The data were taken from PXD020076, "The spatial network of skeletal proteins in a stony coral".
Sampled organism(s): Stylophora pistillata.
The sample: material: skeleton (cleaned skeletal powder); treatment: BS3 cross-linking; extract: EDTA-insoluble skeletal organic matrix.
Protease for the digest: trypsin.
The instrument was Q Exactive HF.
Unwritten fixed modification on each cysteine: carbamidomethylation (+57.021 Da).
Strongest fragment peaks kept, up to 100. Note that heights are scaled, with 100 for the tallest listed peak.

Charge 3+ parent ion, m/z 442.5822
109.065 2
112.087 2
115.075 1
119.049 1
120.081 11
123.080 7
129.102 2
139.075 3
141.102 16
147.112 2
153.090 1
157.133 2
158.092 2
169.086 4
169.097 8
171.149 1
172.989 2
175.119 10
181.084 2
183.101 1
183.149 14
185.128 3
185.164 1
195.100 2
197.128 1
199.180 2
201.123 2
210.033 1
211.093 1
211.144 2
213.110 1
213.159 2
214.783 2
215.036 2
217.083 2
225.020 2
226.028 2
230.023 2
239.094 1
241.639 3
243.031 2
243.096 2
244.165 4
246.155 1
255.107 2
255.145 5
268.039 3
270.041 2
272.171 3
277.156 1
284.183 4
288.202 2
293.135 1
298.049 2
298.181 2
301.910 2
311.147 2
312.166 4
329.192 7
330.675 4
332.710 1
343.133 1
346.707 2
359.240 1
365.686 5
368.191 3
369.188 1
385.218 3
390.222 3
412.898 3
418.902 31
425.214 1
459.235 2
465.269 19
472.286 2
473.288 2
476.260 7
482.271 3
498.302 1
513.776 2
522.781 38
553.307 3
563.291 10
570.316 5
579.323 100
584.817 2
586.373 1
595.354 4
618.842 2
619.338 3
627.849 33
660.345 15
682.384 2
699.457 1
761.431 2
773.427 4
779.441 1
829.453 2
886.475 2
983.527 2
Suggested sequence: APLDRLPSFGPR (99%)
Elemental formula: C60H96N18O16; Precursor error: -0.3 ppm; Bond coverage: 11 of 11; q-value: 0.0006; Organism: Stylophora pistillata; Neutral mass: 1324.725 Da; Residues whose order the peaks leave open: none
Fragment assignments: immonium R-NH3 = 112.087, immonium F = 120.081, a2 = 141.102, y1-NH3 = 158.092, b2 = 169.097, y1 = 175.119, internal-PL-CO = 183.149, internal-PL = 211.144, y2-NH3 = 255.145, y2 = 272.171, b5++ = 277.156, y3-NH3 = 312.166, y3 = 329.192, y6++ = 330.675, internal-LDR = 385.218, y11+++ = 418.902, y4-NH3 = 459.235, y8++ = 465.269, y4 = 476.260, internal-PLDR = 482.271, internal-LDRL = 498.302, y9-H2O++ = 513.776, y9++ = 522.781, b5 = 553.307, y5 = 563.291, y10-H2O++ = 570.316, y10++ = 579.323, internal-PLDRL = 595.354, y11-H2O++ = 618.842, y11-NH3++ = 619.338, y11++ = 627.849, y6 = 660.345, y7 = 773.427